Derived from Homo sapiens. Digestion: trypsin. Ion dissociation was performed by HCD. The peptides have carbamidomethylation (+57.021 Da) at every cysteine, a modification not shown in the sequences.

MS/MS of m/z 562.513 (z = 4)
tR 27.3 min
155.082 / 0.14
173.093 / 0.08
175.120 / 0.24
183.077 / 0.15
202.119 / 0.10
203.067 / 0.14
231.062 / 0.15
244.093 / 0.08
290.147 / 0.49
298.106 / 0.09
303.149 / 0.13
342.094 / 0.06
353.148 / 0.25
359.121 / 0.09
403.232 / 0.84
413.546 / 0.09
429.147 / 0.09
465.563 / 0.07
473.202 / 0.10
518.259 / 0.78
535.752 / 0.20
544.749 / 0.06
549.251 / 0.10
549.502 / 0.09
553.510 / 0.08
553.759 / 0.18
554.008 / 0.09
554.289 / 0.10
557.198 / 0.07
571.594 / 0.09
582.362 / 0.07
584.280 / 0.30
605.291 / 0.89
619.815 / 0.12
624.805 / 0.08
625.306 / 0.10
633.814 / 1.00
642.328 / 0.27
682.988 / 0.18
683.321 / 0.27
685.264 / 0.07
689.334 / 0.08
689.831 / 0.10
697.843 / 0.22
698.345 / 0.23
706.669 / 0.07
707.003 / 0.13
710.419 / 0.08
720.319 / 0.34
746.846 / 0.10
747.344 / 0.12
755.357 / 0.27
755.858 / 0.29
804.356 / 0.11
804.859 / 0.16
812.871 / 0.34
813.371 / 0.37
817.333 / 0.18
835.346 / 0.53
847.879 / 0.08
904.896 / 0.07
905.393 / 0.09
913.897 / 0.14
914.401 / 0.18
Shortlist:
* EADMQQKKEPVQDDSDLDR	confident, 99%
Modifications: none; Chemical formula: C90H147N27O38S; Calculated monoisotopic mass: 2246.0121 Da; From protein: Cytoplasmic dynein 1 intermediate chain 1 (DYNC1I1, O14576); Protein's organism: Homo sapiens; Observed mass: 2246.023 Da
Ions assigned: a2 173.093, y1 175.120, b2-H2O 183.077, y3++ 202.119, DS internal 203.067, DD internal 231.062, QD internal 244.093, y2 290.147, b3-H2O 298.106, y5++ 303.149, QDD internal 359.121, y3 403.232, b4-H2O 429.147, y8-H2O++ 473.202, y4 518.259, b9-H2O++ 535.752, b10-H2O++ 584.280, y5 605.291, b11-H2O++ 633.814, y17+++ 682.988, y17+++ isotope 683.321, b6-H2O 685.264, b12-H2O++ 697.843, b12-H2O++ isotope 698.345, y18+++ 706.669, y18+++ isotope 707.003, y6 720.319, b13-H2O++ 755.357, b13-H2O++ isotope 755.858, b14-H2O++ 812.871, b14-H2O++ isotope 813.371, y7-H2O 817.333, y7 835.346, b16-H2O++ 913.897, b16-H2O++ isotope 914.401